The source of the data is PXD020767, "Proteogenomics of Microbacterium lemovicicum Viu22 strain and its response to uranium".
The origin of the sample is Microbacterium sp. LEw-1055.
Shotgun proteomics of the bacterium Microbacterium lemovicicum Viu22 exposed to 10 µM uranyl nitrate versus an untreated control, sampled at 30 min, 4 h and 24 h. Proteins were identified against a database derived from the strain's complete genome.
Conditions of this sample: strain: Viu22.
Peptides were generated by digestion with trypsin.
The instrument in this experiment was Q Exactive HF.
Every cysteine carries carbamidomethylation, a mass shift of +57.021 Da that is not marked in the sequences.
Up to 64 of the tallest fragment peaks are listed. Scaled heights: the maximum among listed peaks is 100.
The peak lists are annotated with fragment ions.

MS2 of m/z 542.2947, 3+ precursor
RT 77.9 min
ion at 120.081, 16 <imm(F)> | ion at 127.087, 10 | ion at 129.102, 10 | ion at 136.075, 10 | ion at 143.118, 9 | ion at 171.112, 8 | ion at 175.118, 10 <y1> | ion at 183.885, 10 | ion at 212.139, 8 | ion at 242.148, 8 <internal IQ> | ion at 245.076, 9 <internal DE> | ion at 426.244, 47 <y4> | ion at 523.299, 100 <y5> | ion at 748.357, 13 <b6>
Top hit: KLDFDEIQIPPGPR, highly likely
Modified residues: none; Formula: C74H117N19O22; Precursor error: +0.1 ppm; Explained intensity: 76%; Bond coverage: 4 of 13; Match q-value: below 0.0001